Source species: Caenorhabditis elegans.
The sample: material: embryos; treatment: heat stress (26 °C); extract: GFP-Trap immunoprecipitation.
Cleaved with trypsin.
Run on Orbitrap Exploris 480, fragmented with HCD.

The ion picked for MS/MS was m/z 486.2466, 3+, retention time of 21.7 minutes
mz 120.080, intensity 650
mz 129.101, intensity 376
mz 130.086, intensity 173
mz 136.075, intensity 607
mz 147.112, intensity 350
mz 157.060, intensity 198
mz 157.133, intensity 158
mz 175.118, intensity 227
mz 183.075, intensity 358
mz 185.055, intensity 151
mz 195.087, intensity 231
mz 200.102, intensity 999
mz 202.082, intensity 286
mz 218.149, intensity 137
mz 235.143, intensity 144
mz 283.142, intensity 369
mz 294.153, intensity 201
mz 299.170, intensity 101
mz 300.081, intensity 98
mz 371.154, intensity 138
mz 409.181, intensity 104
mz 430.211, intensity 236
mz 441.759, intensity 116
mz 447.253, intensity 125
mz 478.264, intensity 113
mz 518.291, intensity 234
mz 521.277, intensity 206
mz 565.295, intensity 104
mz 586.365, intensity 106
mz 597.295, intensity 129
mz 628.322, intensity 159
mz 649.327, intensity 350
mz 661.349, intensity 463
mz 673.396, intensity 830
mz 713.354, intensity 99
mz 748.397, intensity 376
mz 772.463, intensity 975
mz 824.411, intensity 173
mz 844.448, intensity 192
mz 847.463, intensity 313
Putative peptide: SNDVGHVVMASNVK
Reliability: 0.99
Mods: none; Elemental formula: C60H101N19O21S; Monoisotopic mass: 1455.7140 Da; Precursor error: +2.7 ppm; Share of listed intensity explained: 31%; Cleavages seen: 8 of 13; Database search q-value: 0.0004; Taxon: Caenorhabditis elegans
Fragment ions: 129.101 -> y1-H2O | 130.086 -> y1-NH3 | 147.112 -> y1 | 185.055 -> b2-NH3 | 202.082 -> b2 | 294.153 -> int(VGH) | 300.081 -> b3-NH3 | 409.181 -> int(DVGH) | 447.253 -> y4 | 518.291 -> y5 | 521.277 -> y10^2 | 628.322 -> y12^2 | 649.327 -> y6 | 748.397 -> y7 | 847.463 -> y8